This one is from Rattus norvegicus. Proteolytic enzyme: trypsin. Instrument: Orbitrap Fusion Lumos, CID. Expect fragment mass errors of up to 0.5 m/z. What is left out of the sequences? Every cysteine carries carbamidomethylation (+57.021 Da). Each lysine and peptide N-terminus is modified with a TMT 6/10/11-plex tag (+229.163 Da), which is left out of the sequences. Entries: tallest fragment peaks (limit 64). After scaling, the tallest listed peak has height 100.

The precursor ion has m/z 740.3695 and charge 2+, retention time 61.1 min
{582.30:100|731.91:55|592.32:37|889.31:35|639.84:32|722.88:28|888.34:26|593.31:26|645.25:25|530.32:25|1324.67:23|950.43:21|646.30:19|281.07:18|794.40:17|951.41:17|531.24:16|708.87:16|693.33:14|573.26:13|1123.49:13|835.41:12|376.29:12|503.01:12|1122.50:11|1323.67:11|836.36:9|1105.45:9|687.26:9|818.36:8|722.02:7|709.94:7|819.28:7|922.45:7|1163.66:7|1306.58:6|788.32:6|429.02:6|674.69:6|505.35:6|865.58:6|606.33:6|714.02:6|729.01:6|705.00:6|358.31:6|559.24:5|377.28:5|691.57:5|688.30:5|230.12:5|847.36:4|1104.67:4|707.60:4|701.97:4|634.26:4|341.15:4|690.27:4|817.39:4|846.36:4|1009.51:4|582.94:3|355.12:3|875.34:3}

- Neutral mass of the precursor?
  1478.724 Da [(m/z − 1.00728) × 2].

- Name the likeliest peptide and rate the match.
  QGDDQDSEK
Certainty: 99%
Competing matches: none close

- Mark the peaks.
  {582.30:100 [?]|731.91:55 [?]|592.32:37 [y3]|889.31:35 [?]|639.84:32 [?]|722.88:28 [?]|888.34:26 [b6]|593.31:26 [?]|645.25:25 [b4]|530.32:25 [b3]|1324.67:23 [?]|950.43:21 [y6]|646.30:19 [?]|281.07:18 [?]|794.40:17 [?]|951.41:17 [?]|531.24:16 [?]|708.87:16 [?]|693.33:14 [?]|573.26:13 [?]|1123.49:13 [?]|835.41:12 [y5]|376.29:12 [y1]|503.01:12 [?]|1122.50:11 [y8]|1323.67:11 [?]|836.36:9 [?]|1105.45:9 [y8-17]|687.26:9 [?]|818.36:8 [y5-17]|722.02:7 [?]|709.94:7 [?]|819.28:7 [?]|922.45:7 [?]|1163.66:7 [?]|1306.58:6 [?]|788.32:6 [?]|429.02:6 [?]|674.69:6 [?]|505.35:6 [y2]|865.58:6 [?]|606.33:6 [?]|714.02:6 [?]|729.01:6 [?]|705.00:6 [?]|358.31:6 [?]|559.24:5 [?]|377.28:5 [?]|691.57:5 [?]|688.30:5 [?]|230.12:5 [?]|847.36:4 [?]|1104.67:4 [?]|707.60:4 [?]|701.97:4 [?]|634.26:4 [?]|341.15:4 [?]|690.27:4 [y4-17]|817.39:4 [y5-18]|846.36:4 [?]|1009.51:4 [?]|582.94:3 [?]|355.12:3 [?]|875.34:3 [?]}